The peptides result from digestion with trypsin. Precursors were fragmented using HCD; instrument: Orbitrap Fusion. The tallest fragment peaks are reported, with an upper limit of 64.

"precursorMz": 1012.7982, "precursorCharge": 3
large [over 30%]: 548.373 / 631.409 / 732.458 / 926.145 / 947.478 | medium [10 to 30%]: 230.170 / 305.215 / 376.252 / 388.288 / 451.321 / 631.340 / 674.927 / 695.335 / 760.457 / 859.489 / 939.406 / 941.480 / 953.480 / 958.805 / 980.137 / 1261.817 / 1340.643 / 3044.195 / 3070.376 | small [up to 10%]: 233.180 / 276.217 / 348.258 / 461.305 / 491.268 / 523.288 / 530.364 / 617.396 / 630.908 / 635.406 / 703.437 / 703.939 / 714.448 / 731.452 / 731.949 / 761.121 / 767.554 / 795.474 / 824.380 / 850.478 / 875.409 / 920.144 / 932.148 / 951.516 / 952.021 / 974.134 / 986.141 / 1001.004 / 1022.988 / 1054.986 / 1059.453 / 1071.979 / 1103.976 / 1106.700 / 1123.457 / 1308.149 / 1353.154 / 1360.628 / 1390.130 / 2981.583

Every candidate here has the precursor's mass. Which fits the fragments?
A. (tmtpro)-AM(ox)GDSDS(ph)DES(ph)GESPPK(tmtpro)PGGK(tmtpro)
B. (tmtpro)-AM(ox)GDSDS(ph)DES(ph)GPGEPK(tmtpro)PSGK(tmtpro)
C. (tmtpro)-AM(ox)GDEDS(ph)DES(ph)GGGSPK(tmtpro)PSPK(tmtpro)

C, peptide (tmtpro)-AM(ox)GDEDS(ph)DES(ph)GGGSPK(tmtpro)PSPK(tmtpro). How many b and y ions does each candidate match? 4 for A, 4 for B and 15 for C.

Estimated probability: 99%
Labelled peaks:
mz,ion
305.215,whole tag
348.258,a1
376.252,b1
451.321,y1
523.288,b2
530.364,y2-H2O
548.373,y2
617.396,y3-H2O
631.340,b4-CH4SO
631.409,y6^2
635.406,y3
674.927,y7^2
695.335,b4
703.437,y8^2
703.939,y8^2 isotope
714.448,y4-H2O
731.949,y9^2
732.458,y4
760.457,y10^2
824.380,b5
859.489,y12-H3PO4^2
875.409,b6-CH4SO
939.406,b6
980.137,precursor-H3PO4^3
1103.976,b16-H3PO4^2
1123.457,b8-H3PO4
1261.817,y6